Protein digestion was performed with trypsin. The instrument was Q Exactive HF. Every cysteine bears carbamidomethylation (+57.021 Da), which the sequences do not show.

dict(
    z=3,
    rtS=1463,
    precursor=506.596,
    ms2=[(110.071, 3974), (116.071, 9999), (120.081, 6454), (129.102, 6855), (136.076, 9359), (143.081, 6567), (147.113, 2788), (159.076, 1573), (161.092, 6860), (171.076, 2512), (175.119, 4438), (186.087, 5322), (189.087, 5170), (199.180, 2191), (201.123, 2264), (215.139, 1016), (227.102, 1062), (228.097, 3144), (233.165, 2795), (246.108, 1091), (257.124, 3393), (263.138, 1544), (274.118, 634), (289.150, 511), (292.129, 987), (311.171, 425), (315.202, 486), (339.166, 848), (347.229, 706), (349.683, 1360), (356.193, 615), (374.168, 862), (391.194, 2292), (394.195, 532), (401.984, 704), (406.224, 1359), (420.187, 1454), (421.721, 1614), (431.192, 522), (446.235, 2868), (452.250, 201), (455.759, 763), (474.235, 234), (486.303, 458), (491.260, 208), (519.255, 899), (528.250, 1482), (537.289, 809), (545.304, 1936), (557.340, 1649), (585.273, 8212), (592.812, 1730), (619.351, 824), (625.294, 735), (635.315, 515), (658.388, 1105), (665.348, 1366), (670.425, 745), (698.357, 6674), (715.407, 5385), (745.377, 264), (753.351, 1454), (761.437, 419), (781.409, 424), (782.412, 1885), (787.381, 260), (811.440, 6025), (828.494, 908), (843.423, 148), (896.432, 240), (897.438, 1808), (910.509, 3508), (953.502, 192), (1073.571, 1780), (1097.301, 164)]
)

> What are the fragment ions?
175.119  y1 +R
391.194  y3 +SE
528.250  y4 +H
585.273  y5 +G
698.357  y6 +L
349.683  y6 2+
811.440  y7 +I
406.224  y7 2+
910.509  y8 +V
455.759  y8 2+
1073.571  y9 +Y
537.289  y9 2+
665.348  y12 2+ +GAQ
189.087  b2 +ST
246.108  b3 +G
374.168  y3-NH3
171.076  b2-H2O
228.097  b3-H2O
161.092  a2
159.076  TG internal
257.124  GAQ internal
263.138  YV internal
292.129  QY internal
420.187  GAQY internal
110.071  imm. H
136.076  imm. Y

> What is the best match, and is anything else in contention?
1. STGAQYVILGHSER, confident